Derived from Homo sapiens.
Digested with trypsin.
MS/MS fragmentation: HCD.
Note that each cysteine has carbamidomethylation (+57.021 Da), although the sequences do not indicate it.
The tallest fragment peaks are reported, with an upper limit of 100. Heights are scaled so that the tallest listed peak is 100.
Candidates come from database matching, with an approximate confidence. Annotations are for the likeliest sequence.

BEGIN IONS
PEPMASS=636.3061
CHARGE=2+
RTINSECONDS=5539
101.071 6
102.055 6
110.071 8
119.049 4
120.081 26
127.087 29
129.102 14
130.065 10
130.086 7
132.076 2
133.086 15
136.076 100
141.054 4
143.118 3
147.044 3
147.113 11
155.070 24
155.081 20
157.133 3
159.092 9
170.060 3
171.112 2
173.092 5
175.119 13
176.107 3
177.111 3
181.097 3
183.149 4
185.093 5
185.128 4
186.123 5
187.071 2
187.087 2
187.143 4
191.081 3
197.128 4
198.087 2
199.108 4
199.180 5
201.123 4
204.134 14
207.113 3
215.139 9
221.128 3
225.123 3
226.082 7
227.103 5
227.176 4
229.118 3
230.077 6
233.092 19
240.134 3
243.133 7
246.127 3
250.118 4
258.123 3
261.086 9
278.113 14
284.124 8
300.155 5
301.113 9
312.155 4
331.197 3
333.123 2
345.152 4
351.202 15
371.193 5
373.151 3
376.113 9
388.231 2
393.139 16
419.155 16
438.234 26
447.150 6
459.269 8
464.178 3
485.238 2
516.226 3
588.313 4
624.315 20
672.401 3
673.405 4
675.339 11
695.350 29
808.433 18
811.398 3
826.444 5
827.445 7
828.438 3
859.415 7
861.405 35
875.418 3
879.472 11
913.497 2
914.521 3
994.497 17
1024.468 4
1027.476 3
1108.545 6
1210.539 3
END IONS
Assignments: 147.113 y1 +K | 204.134 y2 +G | 351.202 y3 +F | 438.234 y4 +S | 624.315 y5 +W | 695.350 y6 +A | 808.433 y7 +L | 879.472 y8 +A | 994.497 y9 +D | 1108.545 y10 +N | 278.113 b2 +YN | 393.139 b3 +D | 464.178 b4 +A | 129.102 y1-H2O | 130.086 y1-NH3 | 186.123 y2-H2O | 261.086 b2-NH3 | 376.113 b3-NH3 | 447.150 b4-NH3 | 250.118 a2 | 157.133 int(AL-CO) | 185.128 int(AL) | 187.071 int(DA) | 230.077 int(ND) | 258.123 int(AW) | 300.155 int(DAL) | 301.113 int(NDA) | 371.193 int(DALA) | 120.081 Imm-F | 136.076 Imm-Y | 159.092 Imm-W
Candidates:
1. YNDALAWSFGK (0.99)
Share of listed intensity explained: 50%
Protein match: Disintegrin and metalloproteinase domain-containing protein 30 (ADAM30, Q9UKF2)
Protein positions: 301-311
Order not fixed by the main ion series: none